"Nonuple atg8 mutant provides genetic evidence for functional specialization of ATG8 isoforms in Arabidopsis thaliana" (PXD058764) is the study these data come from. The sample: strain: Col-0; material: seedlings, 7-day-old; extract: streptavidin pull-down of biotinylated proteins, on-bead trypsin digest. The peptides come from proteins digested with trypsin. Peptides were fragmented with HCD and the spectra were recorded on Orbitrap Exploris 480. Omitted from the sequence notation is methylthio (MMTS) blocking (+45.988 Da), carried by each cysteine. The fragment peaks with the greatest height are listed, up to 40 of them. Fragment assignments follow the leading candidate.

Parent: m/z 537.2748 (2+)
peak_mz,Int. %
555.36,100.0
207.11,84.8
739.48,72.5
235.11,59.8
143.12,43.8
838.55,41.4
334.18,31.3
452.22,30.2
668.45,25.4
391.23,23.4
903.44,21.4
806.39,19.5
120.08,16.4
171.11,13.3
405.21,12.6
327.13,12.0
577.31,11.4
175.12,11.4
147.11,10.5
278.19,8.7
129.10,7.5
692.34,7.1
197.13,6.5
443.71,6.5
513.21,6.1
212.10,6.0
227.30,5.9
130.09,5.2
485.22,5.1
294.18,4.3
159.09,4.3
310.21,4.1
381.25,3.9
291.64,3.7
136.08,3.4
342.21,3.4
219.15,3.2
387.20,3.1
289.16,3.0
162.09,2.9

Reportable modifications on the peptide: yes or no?
Modifications to report: none.

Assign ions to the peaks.
120.08,imm F
129.10,y1-H2O
130.09,y1-NH3
143.12,a2
147.11,y1
159.09,imm W
171.11,b2
294.18,y2
327.13,int PND
391.23,y3
443.71,y7-NH3++
452.22,y7++
513.21,int PNDW
577.31,y4
692.34,y5
806.39,y6
903.44,y7

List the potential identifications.
GIPNDWPFK, 99%

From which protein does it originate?
Guanine nucleotide-binding protein-like NSN1 (NSN1, Q9M8Z5), residues 52 to 60; the same sequence is also encoded elsewhere (other genes: 3).

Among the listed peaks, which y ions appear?
y1, y2, y3, y4, y5, y6 and y7.